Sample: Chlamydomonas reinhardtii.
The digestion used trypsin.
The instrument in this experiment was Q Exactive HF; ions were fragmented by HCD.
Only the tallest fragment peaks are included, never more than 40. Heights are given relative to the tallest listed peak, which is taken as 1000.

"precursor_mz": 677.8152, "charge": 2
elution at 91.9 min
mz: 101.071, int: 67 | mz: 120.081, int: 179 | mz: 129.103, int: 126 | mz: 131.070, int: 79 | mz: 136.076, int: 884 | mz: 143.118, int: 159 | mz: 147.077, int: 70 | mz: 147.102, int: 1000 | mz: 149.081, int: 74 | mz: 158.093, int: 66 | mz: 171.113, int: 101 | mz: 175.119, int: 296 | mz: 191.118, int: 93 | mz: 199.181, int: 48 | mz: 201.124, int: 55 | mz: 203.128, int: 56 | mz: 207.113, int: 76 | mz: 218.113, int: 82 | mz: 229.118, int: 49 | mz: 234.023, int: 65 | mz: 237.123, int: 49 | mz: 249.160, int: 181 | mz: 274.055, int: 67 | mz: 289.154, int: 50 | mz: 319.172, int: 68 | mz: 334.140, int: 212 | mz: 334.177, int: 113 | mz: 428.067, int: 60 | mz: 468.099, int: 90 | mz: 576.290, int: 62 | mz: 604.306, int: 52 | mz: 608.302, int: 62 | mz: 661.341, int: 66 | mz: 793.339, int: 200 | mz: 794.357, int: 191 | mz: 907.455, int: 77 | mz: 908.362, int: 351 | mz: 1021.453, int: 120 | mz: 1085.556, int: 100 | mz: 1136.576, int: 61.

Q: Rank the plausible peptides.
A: GLYLDGC(+57.02)AWSGR - 0.99

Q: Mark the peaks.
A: 136.076 [imm(Y)] | 143.118 [a2] | 158.093 [y1-NH3] | 171.113 [b2] | 175.119 [y1] | 201.124 [LD-CO internal] | 229.118 [LD internal] | 319.172 [y3] | 334.177 [b3] | 576.290 [y5] | 793.339 [y7] | 908.362 [y8] | 1021.453 [y9]